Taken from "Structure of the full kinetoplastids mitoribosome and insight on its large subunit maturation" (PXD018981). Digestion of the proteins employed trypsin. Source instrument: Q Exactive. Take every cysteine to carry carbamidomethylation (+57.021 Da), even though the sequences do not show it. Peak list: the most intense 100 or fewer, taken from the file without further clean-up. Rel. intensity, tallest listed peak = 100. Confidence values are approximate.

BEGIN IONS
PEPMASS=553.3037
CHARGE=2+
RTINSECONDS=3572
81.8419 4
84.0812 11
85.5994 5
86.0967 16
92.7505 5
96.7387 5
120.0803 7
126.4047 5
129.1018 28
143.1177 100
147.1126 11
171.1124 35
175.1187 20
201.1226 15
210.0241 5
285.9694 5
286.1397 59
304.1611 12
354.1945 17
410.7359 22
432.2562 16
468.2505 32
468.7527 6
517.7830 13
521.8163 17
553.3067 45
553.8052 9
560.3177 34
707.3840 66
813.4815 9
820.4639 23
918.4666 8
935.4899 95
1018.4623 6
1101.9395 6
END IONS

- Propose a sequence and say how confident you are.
  AVDLFQKER 0.99

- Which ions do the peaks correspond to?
  143.1177: a2; 935.4899: y7; 707.3840: y5; 286.1397: b3; 553.3067: precursor 2+; 171.1124: b2; 560.3177: y4; 468.2505: y7 2+; 820.4639: y6; 410.7359: y6 2+; 175.1187: y1; 354.1945: y5 2+; 432.2562: y3; 86.0967: imm(L/I); 517.7830: y8 2+; 304.1611: y2; 84.0812: imm(K-NH3); 553.8052: precursor 2+ isotope; 918.4666: y7-NH3; 120.0803: imm(F); 468.7527: y7 2+ isotope

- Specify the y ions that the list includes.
  y1, y2, y3, y4, y5, y6, y7 and y8.